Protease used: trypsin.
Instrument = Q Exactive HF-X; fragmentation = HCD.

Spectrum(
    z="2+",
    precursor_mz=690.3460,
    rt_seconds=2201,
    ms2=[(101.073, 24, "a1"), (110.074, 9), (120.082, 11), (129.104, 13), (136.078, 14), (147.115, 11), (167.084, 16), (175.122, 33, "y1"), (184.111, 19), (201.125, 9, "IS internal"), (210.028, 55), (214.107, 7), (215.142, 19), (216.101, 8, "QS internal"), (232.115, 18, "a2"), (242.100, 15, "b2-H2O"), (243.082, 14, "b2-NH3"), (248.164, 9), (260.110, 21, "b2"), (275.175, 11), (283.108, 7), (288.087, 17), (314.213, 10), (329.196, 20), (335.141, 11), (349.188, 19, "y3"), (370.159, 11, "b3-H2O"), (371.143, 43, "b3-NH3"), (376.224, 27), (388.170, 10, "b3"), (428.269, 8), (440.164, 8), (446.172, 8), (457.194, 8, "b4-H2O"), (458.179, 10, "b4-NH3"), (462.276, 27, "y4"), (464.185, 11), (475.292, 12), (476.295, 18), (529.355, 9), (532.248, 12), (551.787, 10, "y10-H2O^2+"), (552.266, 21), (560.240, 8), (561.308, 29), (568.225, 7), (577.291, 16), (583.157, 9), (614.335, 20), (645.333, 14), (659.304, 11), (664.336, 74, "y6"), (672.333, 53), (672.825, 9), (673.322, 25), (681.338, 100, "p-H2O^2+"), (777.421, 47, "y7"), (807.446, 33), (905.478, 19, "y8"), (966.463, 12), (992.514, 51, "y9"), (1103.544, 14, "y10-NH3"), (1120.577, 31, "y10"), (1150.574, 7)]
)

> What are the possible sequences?
QMQSQISDLSSR (secure, 99%)